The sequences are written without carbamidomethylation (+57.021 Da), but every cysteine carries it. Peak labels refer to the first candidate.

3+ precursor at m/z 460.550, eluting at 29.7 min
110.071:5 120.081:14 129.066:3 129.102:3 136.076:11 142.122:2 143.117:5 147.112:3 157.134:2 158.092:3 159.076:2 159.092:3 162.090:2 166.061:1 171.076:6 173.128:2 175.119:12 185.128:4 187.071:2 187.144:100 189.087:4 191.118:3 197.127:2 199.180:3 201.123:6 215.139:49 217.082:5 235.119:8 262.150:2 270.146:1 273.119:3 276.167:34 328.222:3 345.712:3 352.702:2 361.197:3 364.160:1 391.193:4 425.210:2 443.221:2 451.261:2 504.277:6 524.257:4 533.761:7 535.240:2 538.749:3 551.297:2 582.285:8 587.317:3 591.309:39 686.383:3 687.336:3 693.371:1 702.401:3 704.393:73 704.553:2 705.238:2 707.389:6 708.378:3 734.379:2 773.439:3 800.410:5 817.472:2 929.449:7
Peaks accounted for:
175.12 y1 +R
361.20 y2 +W
524.26 y3 +Y
687.34 y4 +Y
800.41 y5 +L
929.45 y6 +E
533.76 y7++ +H
582.29 y8++ +P
217.08 b2 +TD
158.09 y1-NH3
189.09 a2
110.07 immonium H
136.08 immonium Y
159.09 immonium W
Candidate peptides: {"TDPHELYYWR": "very high"}
Modified residues: none
Chemical formula: C65H86N16O18
Calculated monoisotopic mass: 1378.6306 Da
Protein match: Bifunctional UDP-N-acetylglucosamine 2-epimerase/N-acetylmannosamine kinase (SMAX5B_007359, A0A2U9BP59)
Termini: one end was not made by the enzyme

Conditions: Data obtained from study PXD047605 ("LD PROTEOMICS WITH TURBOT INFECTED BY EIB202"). Organism: Scophthalmus maximus. Recorded for this sample: material: liver lipid droplets; time: 48 hours post-injection; treatment: PBS injection (control). Proteolysis: trypsin. Instrument = Q Exactive HF; fragmentation = HCD.